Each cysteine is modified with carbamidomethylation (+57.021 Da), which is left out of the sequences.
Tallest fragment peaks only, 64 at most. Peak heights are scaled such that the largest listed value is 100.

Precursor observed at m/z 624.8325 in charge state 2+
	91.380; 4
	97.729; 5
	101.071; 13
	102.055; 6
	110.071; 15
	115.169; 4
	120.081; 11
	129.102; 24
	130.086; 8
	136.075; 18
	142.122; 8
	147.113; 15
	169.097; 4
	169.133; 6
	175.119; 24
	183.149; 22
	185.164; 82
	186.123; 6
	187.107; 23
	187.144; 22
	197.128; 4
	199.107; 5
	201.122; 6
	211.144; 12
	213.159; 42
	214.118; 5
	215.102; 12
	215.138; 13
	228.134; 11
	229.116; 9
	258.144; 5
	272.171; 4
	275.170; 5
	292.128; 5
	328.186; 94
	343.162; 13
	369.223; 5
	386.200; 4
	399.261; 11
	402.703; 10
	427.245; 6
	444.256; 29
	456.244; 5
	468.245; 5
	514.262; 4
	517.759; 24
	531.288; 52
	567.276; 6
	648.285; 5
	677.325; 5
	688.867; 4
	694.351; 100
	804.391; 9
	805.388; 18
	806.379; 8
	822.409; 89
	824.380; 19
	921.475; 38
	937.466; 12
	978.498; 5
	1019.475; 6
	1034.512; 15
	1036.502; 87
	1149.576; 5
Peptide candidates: {"VLDVQYSPTAR": "very strong"}
PTMs: none | Chemical formula: C55H89N15O18 | Calculated monoisotopic mass: 1247.6510 Da | Share of listed intensity explained: 70% | Cleavages seen: 7 of 10 | Protein: Cell adhesion molecule 4 (Cadm4, Q8R464) | Protein positions: 217-227 | Peptide ends: one end was not made by the enzyme
Fragment annotation: y(1) 175.119 | y(4) 444.256 | y(5) 531.288 | y(6) 694.351 | y(7) 822.409 | y(8) 921.475 | y(9) 1036.502 | b(2) 213.159 | b(3) 328.186 | y(5)-NH3 514.262 | y(6)-NH3 677.325 | y(7)-H2O 804.391 | y(7)-NH3 805.388 | y(7)-H2O(2+) 402.703 | y(9)-NH3 1019.475 | a(2) 185.164 | internal-DV-CO 187.107 | internal-PT 199.107 | internal-LD-CO 201.122 | internal-DV 215.102 | internal-VQ 228.134 | internal-LD 229.116 | internal-QY 292.128 | internal-DVQ 343.162 | internal-LDVQ 456.244 | Imm-Q 101.071 | Imm-Y 136.075

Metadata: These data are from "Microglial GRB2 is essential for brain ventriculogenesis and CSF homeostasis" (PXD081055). The biological material was derived from Mus musculus. Recorded for this sample: material: whole brain; genotype: wild type (Grb2 fl/fl control). Protease: trypsin. Run on Q Exactive Plus, fragmented with HCD.